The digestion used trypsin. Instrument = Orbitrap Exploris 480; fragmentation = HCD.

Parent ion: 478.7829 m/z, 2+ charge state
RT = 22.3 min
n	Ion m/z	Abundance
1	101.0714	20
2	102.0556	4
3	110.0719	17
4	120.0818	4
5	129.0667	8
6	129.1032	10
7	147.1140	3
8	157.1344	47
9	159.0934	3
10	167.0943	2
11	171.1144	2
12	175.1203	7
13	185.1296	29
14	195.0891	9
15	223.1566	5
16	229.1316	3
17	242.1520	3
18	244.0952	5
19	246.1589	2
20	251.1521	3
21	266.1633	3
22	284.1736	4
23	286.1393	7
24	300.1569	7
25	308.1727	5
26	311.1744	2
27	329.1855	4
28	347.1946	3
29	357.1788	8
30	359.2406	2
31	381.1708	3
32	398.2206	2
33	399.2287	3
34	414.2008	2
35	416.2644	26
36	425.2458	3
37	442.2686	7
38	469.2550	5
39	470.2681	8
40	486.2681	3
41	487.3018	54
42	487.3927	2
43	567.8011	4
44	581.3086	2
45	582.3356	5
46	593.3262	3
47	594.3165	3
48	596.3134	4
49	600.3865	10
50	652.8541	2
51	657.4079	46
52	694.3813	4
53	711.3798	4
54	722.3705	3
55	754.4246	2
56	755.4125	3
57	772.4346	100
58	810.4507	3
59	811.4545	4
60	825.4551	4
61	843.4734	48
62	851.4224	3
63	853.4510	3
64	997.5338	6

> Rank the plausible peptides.
#1 LADGLAGLAR (prob. 0.99)

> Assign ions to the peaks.
157.1344 = a2 | 171.1144 = internal GL | 175.1203 = y1 | 185.1296 = b2 | 229.1316 = y2-NH3 | 244.0952 = internal ADG | 246.1589 = y2 | 286.1393 = internal DGL | 300.1569 = b3 | 329.1855 = a4 | 357.1788 = b4 | 359.2406 = y3 | 416.2644 = y4 | 442.2686 = a5 | 470.2681 = b5 | 487.3018 = y5 | 600.3865 = y6 | 657.4079 = y7 | 754.4246 = y8-H2O | 755.4125 = y8-NH3 | 772.4346 = y8 | 825.4551 = y9-H2O | 843.4734 = y9
Looks chimeric with: GALGHWVEIANHK (3+), giving 129.0667 = b2 | 147.1140 = y1 | 242.1520 = b3 | 284.1736 = y2 | 469.2550 = y4 | 582.3356 = y5 | 711.3798 = y6 | 810.4507 = y7